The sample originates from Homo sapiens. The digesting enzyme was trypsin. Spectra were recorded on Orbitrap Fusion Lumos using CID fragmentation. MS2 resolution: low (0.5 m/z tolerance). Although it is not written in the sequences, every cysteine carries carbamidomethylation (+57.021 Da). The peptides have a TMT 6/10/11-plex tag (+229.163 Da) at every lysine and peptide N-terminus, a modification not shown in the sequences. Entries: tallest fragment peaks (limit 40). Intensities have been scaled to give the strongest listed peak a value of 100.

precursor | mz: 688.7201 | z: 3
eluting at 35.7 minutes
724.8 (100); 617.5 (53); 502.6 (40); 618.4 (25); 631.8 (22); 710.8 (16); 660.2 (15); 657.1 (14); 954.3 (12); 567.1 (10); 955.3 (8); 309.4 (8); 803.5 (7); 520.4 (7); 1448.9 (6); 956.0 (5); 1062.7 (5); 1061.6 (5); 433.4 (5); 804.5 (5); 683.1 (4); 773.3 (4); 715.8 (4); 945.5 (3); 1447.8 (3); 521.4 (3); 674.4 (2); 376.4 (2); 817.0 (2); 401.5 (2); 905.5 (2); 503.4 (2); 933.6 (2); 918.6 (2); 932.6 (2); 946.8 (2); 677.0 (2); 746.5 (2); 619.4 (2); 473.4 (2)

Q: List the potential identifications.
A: KLTSDEEGEPSGK, 99%

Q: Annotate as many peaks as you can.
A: {"b9++": 724.8, "y4": 617.5, "b5++": 502.6, "y4 M+1": 618.4, "b7++": 631.8, "b8++": 660.2, "b6++": 567.1, "y4++": 309.4, "y6": 803.5, "y3": 520.4, "y8": 1061.6, "y2": 433.4, "y6 M+1": 804.5, "b10++": 773.3, "b9": 1447.8, "y3 M+1": 521.4, "y1": 376.4, "b3++": 401.5, "y7": 932.6, "y5": 746.5}

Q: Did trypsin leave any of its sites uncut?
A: Yes, 1; the enzyme did not cut after K1.

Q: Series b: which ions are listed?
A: b3, b5, b6, b7, b8, b9 and b10.

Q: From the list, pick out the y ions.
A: y1, y2, y3, y4, y5, y6, y7 and y8.

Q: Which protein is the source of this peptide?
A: RNA polymerase-associated protein LEO1 (LEO1, Q8WVC0), residues 627 to 639.